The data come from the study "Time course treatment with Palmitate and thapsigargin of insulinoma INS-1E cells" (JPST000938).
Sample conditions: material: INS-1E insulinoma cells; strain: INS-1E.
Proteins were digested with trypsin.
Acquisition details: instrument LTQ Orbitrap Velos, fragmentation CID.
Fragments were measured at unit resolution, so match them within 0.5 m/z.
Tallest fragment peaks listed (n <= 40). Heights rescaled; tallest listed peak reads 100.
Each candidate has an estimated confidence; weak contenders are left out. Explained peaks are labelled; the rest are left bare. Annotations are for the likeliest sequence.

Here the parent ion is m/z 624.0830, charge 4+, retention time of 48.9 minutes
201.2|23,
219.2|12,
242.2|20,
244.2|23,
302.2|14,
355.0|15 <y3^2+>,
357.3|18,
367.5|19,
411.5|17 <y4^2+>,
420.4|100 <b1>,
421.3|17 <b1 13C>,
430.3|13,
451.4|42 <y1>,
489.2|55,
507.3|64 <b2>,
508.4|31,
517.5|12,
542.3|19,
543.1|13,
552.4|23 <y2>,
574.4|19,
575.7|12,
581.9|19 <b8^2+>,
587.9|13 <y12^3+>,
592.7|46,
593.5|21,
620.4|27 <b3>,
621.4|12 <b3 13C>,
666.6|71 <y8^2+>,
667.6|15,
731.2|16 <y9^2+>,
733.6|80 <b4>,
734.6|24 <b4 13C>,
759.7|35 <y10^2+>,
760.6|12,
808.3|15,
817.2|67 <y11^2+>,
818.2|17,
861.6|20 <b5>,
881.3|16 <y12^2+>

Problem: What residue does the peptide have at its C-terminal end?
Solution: K, lysine.

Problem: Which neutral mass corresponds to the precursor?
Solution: The calculation (m/z − 1.00728) × 4 returns 2492.303 Da.

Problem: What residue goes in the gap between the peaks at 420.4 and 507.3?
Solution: A gap of 86.9 fits serine (S), residue mass 87.0.

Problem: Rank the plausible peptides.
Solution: [iTRAQ8plex]-DSLLQDGEFTM[Oxidation]DLRTK[iTRAQ8plex] (0.99)

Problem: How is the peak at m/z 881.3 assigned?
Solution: m/z 881.3: y12^2+, the last 12 residues (QDGEFTMDLRTK), charge 2+.

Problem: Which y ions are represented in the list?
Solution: y1, y2, y3, y4, y8, y9, y10, y11 and y12.